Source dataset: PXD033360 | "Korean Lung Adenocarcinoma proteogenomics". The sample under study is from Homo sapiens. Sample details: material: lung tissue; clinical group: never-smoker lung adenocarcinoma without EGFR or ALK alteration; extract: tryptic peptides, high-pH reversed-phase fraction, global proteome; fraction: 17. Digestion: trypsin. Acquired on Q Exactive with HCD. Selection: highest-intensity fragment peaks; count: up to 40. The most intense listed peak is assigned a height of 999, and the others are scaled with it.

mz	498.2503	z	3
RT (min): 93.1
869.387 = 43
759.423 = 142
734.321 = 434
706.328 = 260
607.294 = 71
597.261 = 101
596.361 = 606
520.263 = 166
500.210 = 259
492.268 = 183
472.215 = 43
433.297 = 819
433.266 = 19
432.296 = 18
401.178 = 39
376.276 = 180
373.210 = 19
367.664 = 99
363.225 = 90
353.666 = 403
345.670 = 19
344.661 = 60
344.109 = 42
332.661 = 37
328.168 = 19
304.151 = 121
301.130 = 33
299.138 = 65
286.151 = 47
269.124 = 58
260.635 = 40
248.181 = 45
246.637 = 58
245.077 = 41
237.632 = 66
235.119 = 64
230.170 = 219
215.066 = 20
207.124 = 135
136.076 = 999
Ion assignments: y1 at 376.276, y2 at 433.297, y3 at 596.361, y4 at 759.423, b2 at 215.066, b3 at 344.109, b4 at 500.210, b5 at 597.261, b5²⁺ at 299.138, b6 at 734.321, b6²⁺ at 367.664, a4 at 472.215, a6 at 706.328, internal-PH-CO at 207.124, internal-PH at 235.119, internal-DE at 245.077, internal-ER at 286.151, internal-HY at 301.130, internal-DER at 401.178, internal-ERPH at 520.263, imm(Y) at 136.076, cleaved tag at 230.170
Peptide matches:
- [+42.0106]-GDERPHYYGK[+229.1629], probability 0.99
Formula: C64[13C]4H98N17[15N]O20; Monoisotopic mass: 1491.7309 Da; Protein: Choline transporter-like protein 2 (SLC44A2, Q8IWA5); Location: 2-11; Taxon: Homo sapiens; Neutral mass: 1491.729 Da; Order not fixed by the main ion series: G1-D2